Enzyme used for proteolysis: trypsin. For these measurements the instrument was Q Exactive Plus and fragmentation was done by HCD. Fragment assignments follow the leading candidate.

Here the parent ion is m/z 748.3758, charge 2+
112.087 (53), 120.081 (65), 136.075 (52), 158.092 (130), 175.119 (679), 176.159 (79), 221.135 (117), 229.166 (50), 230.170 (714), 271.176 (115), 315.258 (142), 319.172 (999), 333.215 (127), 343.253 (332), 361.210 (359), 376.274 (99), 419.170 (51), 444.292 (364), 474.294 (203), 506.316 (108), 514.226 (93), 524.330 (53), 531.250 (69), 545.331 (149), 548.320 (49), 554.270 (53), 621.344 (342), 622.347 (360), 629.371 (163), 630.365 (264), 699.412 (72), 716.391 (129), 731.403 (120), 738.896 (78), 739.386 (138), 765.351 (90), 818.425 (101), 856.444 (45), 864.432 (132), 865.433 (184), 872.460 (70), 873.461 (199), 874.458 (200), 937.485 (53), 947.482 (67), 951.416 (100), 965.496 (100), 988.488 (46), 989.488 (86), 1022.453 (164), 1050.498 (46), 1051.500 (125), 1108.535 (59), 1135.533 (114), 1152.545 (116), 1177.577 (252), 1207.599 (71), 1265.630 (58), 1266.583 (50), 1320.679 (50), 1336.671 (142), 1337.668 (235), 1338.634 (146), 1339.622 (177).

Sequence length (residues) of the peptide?
12 amino acid residues.

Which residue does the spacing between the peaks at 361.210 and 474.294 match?
Taking the difference yields 113.084, in agreement with leucine or isoleucine (L/I), residue mass 113.084.

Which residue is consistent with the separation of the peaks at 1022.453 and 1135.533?
The distance between the peaks is 113.080, which fits the residue mass of leucine or isoleucine (L/I), 113.084.

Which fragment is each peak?
175.119  y1 +R
319.172  y3 +SG
531.250  y5 +PD
765.351  y7 +SF
951.416  y9 +GE
1022.453  y10 +A
1135.533  y11 +I
361.210  b1 +[TMT6plex]-M
474.294  b2 +I
545.331  b3 +A
818.425  b6 +GES
965.496  b7 +F
1177.577  b9 +PD
158.092  y1-NH3
514.226  y5-NH3
947.482  b7-H2O
333.215  a1
112.087  imm. R-NH3
120.081  imm. F
230.170  whole tag

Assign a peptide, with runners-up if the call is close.
[TMT6plex]-MIAGESFPDSGR (very strong)
Probably mixed in: [TMT6plex]-LYDQDANGVLR [z=2] - y4 444.292, b2 506.316, b3 621.344, y6 629.371, b5 864.432, y8 872.460